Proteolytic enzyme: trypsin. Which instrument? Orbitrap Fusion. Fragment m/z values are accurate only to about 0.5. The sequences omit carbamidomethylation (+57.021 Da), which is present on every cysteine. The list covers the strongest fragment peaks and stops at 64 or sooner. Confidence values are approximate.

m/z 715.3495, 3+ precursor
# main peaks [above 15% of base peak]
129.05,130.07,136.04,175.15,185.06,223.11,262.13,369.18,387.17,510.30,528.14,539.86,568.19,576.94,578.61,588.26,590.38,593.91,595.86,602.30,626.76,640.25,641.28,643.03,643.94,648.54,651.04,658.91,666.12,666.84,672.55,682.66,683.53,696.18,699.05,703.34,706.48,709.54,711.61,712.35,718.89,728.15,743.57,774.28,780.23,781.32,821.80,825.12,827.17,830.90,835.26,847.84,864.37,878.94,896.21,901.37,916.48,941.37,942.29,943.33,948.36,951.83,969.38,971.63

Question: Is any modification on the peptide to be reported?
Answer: The answer is no.

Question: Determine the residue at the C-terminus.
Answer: R (arginine).

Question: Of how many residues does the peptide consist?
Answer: Residues: 20.

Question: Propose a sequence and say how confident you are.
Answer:
- KLGTGQESPAPHNSVSYESR (prob. 99%)

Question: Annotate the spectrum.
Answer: [(136.04, "imm(Y)"), (175.15, "y1"), (262.13, "y2"), (539.86, "y9++"), (568.19, "b6-NH3"), (588.26, "y10++"), (602.30, "b12++"), (641.28, "y5"), (672.55, "y12++"), (703.34, "b14++"), (709.54, "p-H2O+++"), (743.57, "b15-H2O++"), (780.23, "y14++"), (827.17, "y7"), (941.37, "y8"), (942.29, "y8 isotope"), (951.83, "y18++"), (969.38, "b10")]

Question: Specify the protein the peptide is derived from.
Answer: Serine/threonine-protein kinase PRP4 homolog (Prp4k, X2JAG8, Drosophila melanogaster), residues 460 to 479.

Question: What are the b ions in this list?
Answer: b10, b12 and b14.

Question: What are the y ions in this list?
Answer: y1, y2, y5, y7, y8, y9, y10, y12, y14 and y18.